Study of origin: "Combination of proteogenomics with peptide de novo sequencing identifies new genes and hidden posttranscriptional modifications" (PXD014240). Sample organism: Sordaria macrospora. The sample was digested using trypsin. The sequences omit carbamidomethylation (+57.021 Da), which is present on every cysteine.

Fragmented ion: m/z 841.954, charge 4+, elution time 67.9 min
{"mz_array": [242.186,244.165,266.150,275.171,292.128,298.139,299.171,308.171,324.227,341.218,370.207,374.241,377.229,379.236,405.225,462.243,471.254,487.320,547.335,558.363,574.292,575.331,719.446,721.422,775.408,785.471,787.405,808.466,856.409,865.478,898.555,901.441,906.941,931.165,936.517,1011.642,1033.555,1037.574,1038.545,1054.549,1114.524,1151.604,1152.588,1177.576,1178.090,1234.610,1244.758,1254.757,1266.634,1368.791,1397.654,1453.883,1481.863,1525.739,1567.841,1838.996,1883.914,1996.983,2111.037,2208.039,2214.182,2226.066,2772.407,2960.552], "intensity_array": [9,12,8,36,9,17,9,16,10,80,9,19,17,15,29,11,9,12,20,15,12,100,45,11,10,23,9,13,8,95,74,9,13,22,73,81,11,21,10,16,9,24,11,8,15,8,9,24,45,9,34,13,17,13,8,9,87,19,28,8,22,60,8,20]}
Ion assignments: y3 (275.17), y4 (374.24), y5 (487.32), y5^2 (244.17), y6 (558.36), y7 (721.42), y8 (808.47), y9 (865.48), y10 (936.52), y11 (1037.57), y12 (1151.60), y13 (1266.63), y14 (1397.65), y15 (1525.74), y17^2 (856.41), y18^2 (906.94), y19 (1883.91), y20 (1996.98), y21 (2111.04), y22 (2226.07), y23^2 (1177.58), y29 (2960.55), b4 (405.23), b5 (462.24), b6 (575.33), b8 (785.47), b9 (898.56), b10 (1011.64), b12 (1254.76), b13 (1368.79), b14 (1481.86), b21 (2214.18), y22-18 (2208.04), y27-18 (2772.41), a4 (377.23), a6 (547.34), a14 (1453.88), int LK (242.19), int NIA (299.17), int LHG (308.17), int IPI (324.23), int ALVG (341.22), int LKDN (471.25)
Interpretation: GPLHGIPILLKDNIATADKMDNTAGSYALVGAK, 99%
Calculated mass: 3363.7861 Da
Matched intensity: 82%
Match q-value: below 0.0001
Protein match: Amidase domain-containing protein (SMACR_00502, A0A8S9A442)
Taxon: Sordaria macrospora
Neutral mass: 3363.787 Da